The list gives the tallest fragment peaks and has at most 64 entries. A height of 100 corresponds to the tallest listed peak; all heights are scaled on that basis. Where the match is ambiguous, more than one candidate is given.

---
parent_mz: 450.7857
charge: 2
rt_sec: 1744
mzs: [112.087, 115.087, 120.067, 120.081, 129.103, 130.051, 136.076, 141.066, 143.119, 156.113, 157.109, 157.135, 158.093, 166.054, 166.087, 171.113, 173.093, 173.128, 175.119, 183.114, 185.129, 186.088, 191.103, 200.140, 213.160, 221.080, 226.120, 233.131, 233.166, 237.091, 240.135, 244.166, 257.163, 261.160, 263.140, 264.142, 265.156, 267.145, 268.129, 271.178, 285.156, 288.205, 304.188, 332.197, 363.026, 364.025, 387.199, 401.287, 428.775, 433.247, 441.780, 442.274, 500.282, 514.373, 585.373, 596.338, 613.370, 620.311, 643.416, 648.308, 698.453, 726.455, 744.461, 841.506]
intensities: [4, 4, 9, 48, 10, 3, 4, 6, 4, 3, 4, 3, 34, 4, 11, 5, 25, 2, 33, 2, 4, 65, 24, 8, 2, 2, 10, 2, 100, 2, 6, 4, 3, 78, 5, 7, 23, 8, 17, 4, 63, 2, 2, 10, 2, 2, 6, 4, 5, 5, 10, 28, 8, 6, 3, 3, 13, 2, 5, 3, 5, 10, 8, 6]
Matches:
#1 RTEIIIR (0.98)
Modified residues: none; Elemental formula: C39H73N13O11; Error: +1.8 ppm; Explained intensity: 23%; Bond coverage: 6 of 6; Order not fixed by the main ion series: none
Annotated peaks: 112.09 imm(R-NH3); 157.11 y1-H2O; 158.09 y1-NH3; 175.12 y1; 271.18 y2-NH3; 288.21 y2; 387.20 b3; 401.29 y3; 441.78 parent-H2O(2+); 442.27 parent-NH3(2+); 500.28 b4; 514.37 y4; 585.37 a5; 596.34 b5-NH3; 613.37 b5; 643.42 y5; 726.46 b6; 744.46 y6

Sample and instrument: Species sampled: Marchantia polymorpha. Digestion: trypsin. Instrument: Q Exactive, HCD.